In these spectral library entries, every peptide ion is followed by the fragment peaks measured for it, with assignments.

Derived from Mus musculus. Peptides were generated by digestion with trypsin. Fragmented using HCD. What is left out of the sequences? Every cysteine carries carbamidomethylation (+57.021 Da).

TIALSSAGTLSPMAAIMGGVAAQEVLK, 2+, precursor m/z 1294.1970
'1585.844' '100' y16
'1672.873' '63' y17
'971.556' '29' y10
'1102.583' '28' y11
'1944.017' '23' y20
'784.420' '22' b9-18
'1215.680' '20' y12
'758.445' '20' y7
'1286.719' '20' y13
'286.176' '20' b3
'1785.973' '15' y18
'766.407' '14'
'687.409' '14' y6
'1357.730' '13' y14
'1786.942' '12'
'1287.702' '12'
'626.344' '12' b7-18
'683.369' '11' b8-18
'215.139' '11' b2
'897.485' '11'
'1886.961' '10'
'984.519' '10' b11-18
'1216.659' '10'
'914.521' '10' y9
'1945.980' '10'
'499.248' '10'
'972.539' '9'
'616.361' '9' y5
'2015.018' '8'
'608.343' '8'
'1326.635' '8'
'966.510' '7'
'488.308' '7' y4
'481.238' '7'
'1227.586' '7'
'734.416' '7'
'1301.601' '7'
'399.261' '7' b4
'899.436' '7'
'513.262' '7'
Confidence: near certain

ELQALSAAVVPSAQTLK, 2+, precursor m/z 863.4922
'744.426' '100' y7
'1171.666' '58' y12
'843.497' '47' y8
'353.182' '44' b3-18
'1007.452' '39'
'120.081' '37'
'442.229' '35' b4
'136.076' '34'
'1013.606' '34' y10
'371.191' '34' b3
'129.102' '32' y1-18
'219.080' '31'
'831.935' '30'
'942.568' '28' y9
'424.217' '26' b4-18
'1084.642' '25' y11
'307.144' '25'
'247.074' '24'
'509.251' '24'
'147.113' '24' y1
'527.358' '22'
'505.240' '22'
'175.119' '21'
'369.177' '20'
'1120.533' '19'
'481.255' '18'
'445.171' '18'
'582.293' '18'
'1221.589' '18'
'260.197' '17' y2
'282.182' '17'
'846.406' '16'
'1014.621' '16'
'341.182' '15'
'618.324' '15'
'242.149' '14' int. LQ
'878.404' '14'
'201.123' '14' int. LS
'1284.755' '14' y13
'376.117' '14'
Confidence: near certain

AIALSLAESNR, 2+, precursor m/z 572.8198
'221.128' '100'
'249.123' '40'
'895.450' '33'
'796.383' '30'
'86.097' '18' imm. L/I
'667.340' '17'
'120.081' '16'
'185.128' '14' b2
'157.133' '14' a2
'175.119' '12' y1
'776.388' '12' y7
'256.165' '10' b3
'538.298' '10'
'129.102' '9'
'136.076' '8'
'84.081' '8'
'201.123' '7'
'216.738' '7'
'229.118' '7'
'147.112' '6'
'960.517' '5' y9
'202.108' '5'
'219.149' '5'
'110.072' '5'
'576.273' '5' y5
'689.357' '4' y6
'348.191' '4'
'101.071' '4'
'338.180' '4'
'130.086' '4'
'889.466' '4' y8
'176.107' '3'
'321.155' '3'
'123.117' '3'
'451.259' '3'
'505.234' '3' y4
'778.366' '3'
'302.807' '3'
'247.144' '3'
'376.192' '3' y3
Confidence: near certain